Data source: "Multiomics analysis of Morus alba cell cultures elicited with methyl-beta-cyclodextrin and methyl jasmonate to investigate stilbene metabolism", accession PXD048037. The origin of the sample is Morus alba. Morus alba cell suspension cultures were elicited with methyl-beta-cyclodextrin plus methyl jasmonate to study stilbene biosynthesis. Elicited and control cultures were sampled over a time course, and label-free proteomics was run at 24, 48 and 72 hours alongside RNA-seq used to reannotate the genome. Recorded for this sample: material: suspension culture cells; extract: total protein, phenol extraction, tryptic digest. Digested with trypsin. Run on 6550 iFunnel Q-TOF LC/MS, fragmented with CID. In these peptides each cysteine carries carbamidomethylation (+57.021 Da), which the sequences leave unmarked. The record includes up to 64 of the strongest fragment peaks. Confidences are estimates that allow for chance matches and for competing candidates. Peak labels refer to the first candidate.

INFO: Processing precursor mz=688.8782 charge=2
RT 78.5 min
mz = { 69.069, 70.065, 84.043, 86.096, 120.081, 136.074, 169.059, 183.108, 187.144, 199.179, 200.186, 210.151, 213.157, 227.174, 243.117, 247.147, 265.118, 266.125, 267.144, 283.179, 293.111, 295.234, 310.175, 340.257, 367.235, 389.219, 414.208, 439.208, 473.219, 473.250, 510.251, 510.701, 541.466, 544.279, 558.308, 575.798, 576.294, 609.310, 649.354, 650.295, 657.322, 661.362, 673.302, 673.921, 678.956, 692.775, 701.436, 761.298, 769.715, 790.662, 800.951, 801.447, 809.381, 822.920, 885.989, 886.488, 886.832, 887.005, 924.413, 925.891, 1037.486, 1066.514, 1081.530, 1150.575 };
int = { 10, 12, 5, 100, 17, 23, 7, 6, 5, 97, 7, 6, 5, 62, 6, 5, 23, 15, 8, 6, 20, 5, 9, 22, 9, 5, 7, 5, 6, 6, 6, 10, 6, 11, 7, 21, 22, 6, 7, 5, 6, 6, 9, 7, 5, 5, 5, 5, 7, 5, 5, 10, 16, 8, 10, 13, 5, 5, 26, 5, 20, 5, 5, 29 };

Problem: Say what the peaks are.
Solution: 70.065: Imm-P | 84.043: Imm-E-H2O | 86.096: Imm-L/I | 136.074: Imm-Y | 199.179: a2 | 227.174: b2 | 265.118: internal EY-CO | 293.111: internal EY | 310.175: y2 | 340.257: b3 | 649.354: y5 | 809.381: y6 | 924.413: y7 | 1037.486: y8 | 1150.575: y9

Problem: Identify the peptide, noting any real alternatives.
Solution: IILLDCPLEYK (prob. 0.99)

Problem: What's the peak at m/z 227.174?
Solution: m/z 227.174 is b2: the first 2 residues (II), charge 1+.